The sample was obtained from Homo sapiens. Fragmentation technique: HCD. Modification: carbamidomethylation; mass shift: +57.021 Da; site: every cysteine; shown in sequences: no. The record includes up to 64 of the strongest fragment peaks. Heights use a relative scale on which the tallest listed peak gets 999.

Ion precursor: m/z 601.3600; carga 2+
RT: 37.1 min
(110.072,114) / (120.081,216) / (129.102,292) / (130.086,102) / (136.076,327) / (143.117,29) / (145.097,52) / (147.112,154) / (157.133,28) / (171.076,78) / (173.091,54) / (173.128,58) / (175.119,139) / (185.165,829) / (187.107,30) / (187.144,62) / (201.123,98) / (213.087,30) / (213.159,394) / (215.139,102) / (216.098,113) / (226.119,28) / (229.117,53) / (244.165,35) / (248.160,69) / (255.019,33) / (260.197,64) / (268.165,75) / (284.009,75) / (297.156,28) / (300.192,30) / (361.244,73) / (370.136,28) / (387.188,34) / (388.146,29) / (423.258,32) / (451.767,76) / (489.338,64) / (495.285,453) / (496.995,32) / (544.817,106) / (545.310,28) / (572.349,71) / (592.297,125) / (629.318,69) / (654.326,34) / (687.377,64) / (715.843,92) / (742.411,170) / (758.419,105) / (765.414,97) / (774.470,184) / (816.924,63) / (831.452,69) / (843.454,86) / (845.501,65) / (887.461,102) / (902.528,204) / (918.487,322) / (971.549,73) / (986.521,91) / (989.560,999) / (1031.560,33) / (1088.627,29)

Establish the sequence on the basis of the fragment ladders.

The precursor's neutral mass is 1200.705 Da, given m/z 601.3600 and charge 2+.

From a start of water plus a proton (19.018), the y ions read from the C-terminal end:
y1 147.112: +128.094 = K
y2 248.160: +101.048 = T
y3 361.244: +113.084 = L/I
y4 489.338: +128.094 = K
y 774.470: +285.132 = a gap (could be E + R, or V + W, in either order)
y 845.501: +71.031 = A
y 902.528: +57.027 = G
y 989.560: +87.032 = S
y 1088.627: +99.067 = V
From the last y ion to the whole peptide (MH+): 113.09 = L/I

b ladder, starting at 1.007 for a proton, read from the N-terminus:
b2 213.159: +212.152 = a gap (could be L/I + V, in either order)
b3 300.192: +87.033 = S

Reading, N- to C-terminus: LVSGA[285.132]KLTK (unresolved stretches are given as masses). Read L as L or I.

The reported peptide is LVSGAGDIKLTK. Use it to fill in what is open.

- GDI: calculated 285.132, observed 285.132
Total: 1200.708 Da calculated, 1200.705 Da from the precursor.

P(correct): 99%
Peaks accounted for:
y1 147.112
y2 248.160
y3 361.244
y4 489.338
y7 774.470
y8 845.501
y8++ 423.258
y9 902.528
y9++ 451.767
y10 989.560
y10++ 495.285
y11 1088.627
y11++ 544.817
b2 213.159
b3 300.192
y1-H2O 129.102
y1-NH3 130.086
y10-H2O 971.549
a2 185.165
int. VS 187.107
int. LT-CO 187.144
int. DI-CO 201.123
int. LT 215.139
int. SGA 216.098
int. DI 229.117